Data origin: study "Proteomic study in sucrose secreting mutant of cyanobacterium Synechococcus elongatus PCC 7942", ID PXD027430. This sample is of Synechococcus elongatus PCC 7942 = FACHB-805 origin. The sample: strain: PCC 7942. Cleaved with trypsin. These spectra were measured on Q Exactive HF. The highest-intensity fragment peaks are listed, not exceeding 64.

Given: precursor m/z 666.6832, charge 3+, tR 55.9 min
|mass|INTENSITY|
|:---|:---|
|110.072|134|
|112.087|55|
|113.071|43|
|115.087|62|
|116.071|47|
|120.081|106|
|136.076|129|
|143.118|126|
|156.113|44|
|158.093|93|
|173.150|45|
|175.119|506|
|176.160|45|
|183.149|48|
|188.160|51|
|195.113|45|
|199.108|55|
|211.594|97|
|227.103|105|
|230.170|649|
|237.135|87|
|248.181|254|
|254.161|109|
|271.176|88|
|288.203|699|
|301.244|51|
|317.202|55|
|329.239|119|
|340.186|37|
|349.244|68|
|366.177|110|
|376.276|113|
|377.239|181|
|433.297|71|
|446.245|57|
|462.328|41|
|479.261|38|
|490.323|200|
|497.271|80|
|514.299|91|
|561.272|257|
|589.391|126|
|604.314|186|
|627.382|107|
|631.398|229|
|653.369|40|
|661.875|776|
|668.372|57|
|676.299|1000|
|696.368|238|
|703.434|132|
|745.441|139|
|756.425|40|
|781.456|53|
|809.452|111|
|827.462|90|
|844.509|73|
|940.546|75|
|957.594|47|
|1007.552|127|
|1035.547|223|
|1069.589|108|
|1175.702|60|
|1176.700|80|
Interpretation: [+229.1629]-SEDDPRELAEIPEIR
Certainty: high
Theoretical neutral mass: 1997.0268 Da | Error: +0.5 ppm | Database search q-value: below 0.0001 | Organism: Synechococcus elongatus
Assigned peaks: 676.30 b4, 661.88 y11 2+, 288.20 y2, 230.17 intact tag, 175.12 y1, 561.27 b3, 696.37 PRELAE internal, 809.45 y7-H2O, 254.16 PR internal, 1069.59 y9, 627.38 y5, 227.10 PE internal, 158.09 y1-NH3, 514.30 y4, 827.46 y7, 271.18 y2-NH3, 497.27 y4-NH3, 940.55 y8, 446.25 b2, 317.20 b1, 112.09 imm R-NH3, 199.11 PE-CO internal, 756.43 y6, 340.19 EIP internal
Probable co-eluting peptide: [+229.1629]-FLVNPTGK[+229.1629]/2 at m/z 667.42, with 376.28 y1, 433.30 y2, 490.32 b2, 589.39 b3, 631.40 y4, 703.43 b4, 745.44 y5, 844.51 y6, 957.59 y7